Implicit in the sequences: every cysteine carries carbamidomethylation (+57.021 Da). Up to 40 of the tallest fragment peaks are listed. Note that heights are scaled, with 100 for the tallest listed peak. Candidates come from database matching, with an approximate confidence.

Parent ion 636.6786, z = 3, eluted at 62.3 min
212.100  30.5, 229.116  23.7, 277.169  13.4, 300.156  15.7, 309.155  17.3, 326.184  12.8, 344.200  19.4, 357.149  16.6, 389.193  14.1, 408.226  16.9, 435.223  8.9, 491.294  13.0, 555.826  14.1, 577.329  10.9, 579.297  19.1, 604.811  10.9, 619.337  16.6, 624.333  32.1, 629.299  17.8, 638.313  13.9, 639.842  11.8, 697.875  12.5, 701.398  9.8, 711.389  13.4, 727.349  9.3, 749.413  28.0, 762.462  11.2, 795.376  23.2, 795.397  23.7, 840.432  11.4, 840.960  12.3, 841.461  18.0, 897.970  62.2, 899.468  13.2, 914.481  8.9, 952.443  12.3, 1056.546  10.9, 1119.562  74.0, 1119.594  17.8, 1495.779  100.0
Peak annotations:
1495.779  y13
1119.562  y10
897.970  y16++
624.333  y11++
229.116  b2
795.397  y7
300.156  b3
389.193  y7-H2O++
697.875  y12++
Possible sequences:
#1 IDALTFKPQVGEAYEVK [0.99]
Elemental formula: C88H138N20O27; Protein match: Polyribonucleotide nucleotidyltransferase (pnp, A5FJZ1); Species: Flavobacterium johnsoniae; Residues whose order the peaks leave open: P8-V10, G11-K17

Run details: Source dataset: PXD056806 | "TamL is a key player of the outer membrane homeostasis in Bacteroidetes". organism=Flavobacterium johnsoniae. Enzyme: trypsin. The instrument was timsTOF Pro.